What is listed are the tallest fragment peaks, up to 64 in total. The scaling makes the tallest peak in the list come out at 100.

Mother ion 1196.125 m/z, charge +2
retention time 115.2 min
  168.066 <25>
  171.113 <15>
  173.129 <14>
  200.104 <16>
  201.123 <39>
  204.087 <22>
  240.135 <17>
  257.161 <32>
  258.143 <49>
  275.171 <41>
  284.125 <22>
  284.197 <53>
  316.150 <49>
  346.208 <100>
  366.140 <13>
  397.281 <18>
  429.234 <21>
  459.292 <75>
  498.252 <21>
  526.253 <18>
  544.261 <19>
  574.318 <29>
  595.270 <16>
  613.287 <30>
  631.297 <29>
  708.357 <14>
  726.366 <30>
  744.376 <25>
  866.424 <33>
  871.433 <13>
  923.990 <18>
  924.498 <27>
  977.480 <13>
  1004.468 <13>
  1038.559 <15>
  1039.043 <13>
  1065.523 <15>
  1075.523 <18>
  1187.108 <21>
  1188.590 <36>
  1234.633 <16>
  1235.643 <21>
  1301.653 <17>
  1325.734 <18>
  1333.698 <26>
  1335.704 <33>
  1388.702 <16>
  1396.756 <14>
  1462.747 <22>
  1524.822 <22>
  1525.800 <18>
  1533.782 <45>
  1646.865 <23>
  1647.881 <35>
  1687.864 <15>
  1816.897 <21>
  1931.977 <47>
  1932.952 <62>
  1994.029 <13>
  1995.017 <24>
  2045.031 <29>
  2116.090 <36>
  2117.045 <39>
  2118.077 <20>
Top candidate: SLDLDSIIAEVK(ac)AQYEDIAQK
How sure: speculative
Competing matches: -
Observed mass: 2390.235 Da
Peak annotations:
- a2+, 173.129
- int(AQ), 200.104
- b2+, 201.123
- y2-H2O+, 257.161
- y2-NH3+, 258.143
- y2+, 275.171
- b3+, 316.150
- y3+, 346.208
- b4+, 429.234
- y4+, 459.292
- b5-H2O+, 526.253
- b5+, 544.261
- y5+, 574.318
- b6-H2O+, 613.287
- b6+, 631.297
- b7-H2O+, 726.366
- b7+, 744.376
- y7+, 866.424
- y16++, 924.498
- y18++, 1038.559
- y9+, 1065.523
- precursor-H2O++, 1187.108
- y10+, 1235.643
- b14+, 1525.800
- y14+, 1647.881
- b17+, 1932.952
- b19+, 2117.045

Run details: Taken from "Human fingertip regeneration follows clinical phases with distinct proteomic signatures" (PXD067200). In terms of species, the sample is from Homo sapiens. Sample conditions: material: wound fluid; clinical group: fingertip amputation wound; treatment: silicone finger cap. Digestion protease: trypsin. Instrument used: Q Exactive HF.